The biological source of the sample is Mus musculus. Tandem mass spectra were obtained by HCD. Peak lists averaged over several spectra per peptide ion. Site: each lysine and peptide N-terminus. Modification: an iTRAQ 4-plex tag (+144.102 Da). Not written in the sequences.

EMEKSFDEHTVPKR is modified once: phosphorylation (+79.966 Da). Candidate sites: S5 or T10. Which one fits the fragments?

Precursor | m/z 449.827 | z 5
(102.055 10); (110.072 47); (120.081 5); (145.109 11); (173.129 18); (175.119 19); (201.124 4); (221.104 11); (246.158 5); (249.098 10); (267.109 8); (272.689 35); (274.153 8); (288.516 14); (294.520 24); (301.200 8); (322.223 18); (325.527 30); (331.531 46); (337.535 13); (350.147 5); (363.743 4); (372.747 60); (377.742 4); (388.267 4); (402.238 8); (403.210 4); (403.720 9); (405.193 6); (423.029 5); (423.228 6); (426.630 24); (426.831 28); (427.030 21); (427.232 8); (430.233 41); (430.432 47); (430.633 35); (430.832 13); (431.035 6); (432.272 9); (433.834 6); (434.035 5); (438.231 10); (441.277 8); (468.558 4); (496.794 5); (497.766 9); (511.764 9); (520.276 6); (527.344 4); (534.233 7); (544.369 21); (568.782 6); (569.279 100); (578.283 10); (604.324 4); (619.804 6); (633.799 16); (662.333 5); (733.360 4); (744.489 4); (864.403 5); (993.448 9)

The modification is assigned to S5: EMEKS[+79.9663]FDEHTVPKR. Putting the modification on S5 matches y6^3 at 294.520, y7^3 at 337.535 and y5^2 at 372.747; putting it on T10 does not.

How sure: 98%
Identified fragments: 175.119: y1, 544.369: y3, 272.689: y3^2, 322.223: y4^2, 744.489: y5, 372.747: y5^2, 441.277: y6^2, 294.520: y6^3, 337.535: y7^3, 274.153: b1, 405.193: b2, 534.233: b3, 403.720: b4^2, 527.344: y3-NH3, 363.743: y5-H2O^2, 432.272: y6-H2O^2, 496.794: y7-H2O^2, 438.231: b5-H3PO4^2, 511.764: b6-H3PO4^2, 569.279: b7-H3PO4^2, 633.799: b8-H3PO4^2, 246.158: a1, 430.233: parent-H3PO4^5, 173.129: int(TV-CO), 201.124: int(TV), 249.098: int(EH-H2O), 267.109: int(EH), 102.055: immonium E, 110.072: immonium H, 120.081: immonium F, 145.109: cleaved tag, 430.432: parent-H3PO4^5+i, 430.633: parent-H3PO4^5+2i, 430.832: parent-H3PO4^5+3i